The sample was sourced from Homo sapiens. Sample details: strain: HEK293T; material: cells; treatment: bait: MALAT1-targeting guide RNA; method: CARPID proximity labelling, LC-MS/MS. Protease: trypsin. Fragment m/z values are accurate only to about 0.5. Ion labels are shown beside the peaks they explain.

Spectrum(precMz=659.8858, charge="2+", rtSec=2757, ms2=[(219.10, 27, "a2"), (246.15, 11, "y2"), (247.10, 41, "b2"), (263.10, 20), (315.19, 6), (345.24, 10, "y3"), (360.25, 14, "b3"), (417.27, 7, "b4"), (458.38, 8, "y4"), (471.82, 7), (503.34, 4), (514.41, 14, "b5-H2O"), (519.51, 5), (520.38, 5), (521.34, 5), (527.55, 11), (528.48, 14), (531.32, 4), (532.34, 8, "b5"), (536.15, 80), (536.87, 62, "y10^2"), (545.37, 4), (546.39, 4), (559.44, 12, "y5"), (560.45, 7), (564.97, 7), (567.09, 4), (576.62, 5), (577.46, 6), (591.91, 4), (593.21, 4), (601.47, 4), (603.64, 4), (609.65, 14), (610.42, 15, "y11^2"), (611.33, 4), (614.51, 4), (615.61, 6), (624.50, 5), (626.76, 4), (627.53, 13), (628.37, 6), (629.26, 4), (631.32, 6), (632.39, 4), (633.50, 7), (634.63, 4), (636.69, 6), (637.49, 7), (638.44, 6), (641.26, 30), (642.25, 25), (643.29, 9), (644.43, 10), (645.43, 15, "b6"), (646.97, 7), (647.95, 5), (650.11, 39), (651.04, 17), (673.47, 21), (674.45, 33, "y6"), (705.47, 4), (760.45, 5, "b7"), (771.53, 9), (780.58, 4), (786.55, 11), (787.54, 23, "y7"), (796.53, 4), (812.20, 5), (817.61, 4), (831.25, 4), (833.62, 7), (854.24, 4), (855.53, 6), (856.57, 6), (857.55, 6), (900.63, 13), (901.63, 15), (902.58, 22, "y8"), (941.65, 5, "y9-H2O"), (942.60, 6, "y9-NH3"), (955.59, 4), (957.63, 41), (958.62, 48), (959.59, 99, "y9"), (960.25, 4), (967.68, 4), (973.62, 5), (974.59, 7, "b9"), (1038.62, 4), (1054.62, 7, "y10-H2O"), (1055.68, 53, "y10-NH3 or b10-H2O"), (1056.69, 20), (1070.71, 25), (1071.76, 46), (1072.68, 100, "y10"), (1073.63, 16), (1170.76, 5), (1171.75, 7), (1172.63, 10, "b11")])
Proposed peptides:
* VFIGN(deam)LN(deam)TLVVK - 99%
Formula: C62H103N13O18; Precursor mass error: +2.0 ppm; Explained intensity: 43%; Bonds covered: 11 of 11; Observed mass: 1317.757 Da; Order taken from the database: none